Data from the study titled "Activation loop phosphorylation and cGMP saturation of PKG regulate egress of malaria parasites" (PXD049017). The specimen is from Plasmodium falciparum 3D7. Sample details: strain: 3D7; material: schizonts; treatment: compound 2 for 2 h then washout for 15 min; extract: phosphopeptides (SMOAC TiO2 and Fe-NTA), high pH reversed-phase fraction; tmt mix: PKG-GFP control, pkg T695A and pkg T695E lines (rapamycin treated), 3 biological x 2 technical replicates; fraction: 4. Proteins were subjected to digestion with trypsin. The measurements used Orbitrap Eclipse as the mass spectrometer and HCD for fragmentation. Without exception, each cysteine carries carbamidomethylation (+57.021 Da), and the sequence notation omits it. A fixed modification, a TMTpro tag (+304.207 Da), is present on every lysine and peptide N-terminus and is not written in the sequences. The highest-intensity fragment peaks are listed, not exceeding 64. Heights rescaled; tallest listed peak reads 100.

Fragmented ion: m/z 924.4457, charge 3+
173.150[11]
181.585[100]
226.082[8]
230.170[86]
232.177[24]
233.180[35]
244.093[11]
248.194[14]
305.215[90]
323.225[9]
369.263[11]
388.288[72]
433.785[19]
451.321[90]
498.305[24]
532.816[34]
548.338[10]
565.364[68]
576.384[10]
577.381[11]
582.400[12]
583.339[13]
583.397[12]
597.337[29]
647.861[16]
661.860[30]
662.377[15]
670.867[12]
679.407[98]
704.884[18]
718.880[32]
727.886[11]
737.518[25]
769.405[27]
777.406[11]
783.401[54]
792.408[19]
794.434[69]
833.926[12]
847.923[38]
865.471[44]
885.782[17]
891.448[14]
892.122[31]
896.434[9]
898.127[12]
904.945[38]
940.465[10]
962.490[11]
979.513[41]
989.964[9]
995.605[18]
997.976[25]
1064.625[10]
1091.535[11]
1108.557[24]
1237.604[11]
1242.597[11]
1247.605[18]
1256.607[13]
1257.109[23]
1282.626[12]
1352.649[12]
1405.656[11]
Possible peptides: {"KEES[+79.9663]EENEENADNNK": "confident"}
Molecular formula: C92[13C]21H183N24[15N]6O47P
Precursor error: +1.3 ppm
Intensity explained: 58%
From protein: Ubiquitin carboxyl-terminal hydrolase, putative (PF3D7_0726500, Q8IBJ1)
Location: 1395-1409
Peak annotations:
m/z 679.41: y(3)
m/z 305.22: whole tag
m/z 451.32: y(1)
m/z 794.43: y(4)
m/z 565.36: y(2)
m/z 783.40: b(8)-H3PO4++
m/z 865.47: y(5)
m/z 979.51: y(6)
m/z 904.95: b(10)-H3PO4++
m/z 847.92: b(9)-H3PO4++
m/z 532.82: b(4)-H3PO4++
m/z 718.88: b(7)-H3PO4++
m/z 661.86: b(6)-H3PO4++
m/z 597.34: b(5)-H3PO4++
m/z 737.52: b(1)
m/z 997.98: b(12)-H3PO4++
m/z 498.31: b(3)++
m/z 1108.56: y(7)
m/z 433.79: b(2)++
m/z 995.61: b(3)
m/z 662.38: y(3)-NH3
m/z 1091.54: y(7)-NH3
m/z 777.41: y(4)-NH3
m/z 962.49: y(6)-NH3
m/z 369.26: b(1)++
m/z 1237.60: y(8)
m/z 244.09: internal EN
m/z 1064.63: b(4)-H3PO4
m/z 940.47: b(11)-H3PO4++
m/z 548.34: y(2)-NH3
m/z 226.08: internal EN-H2O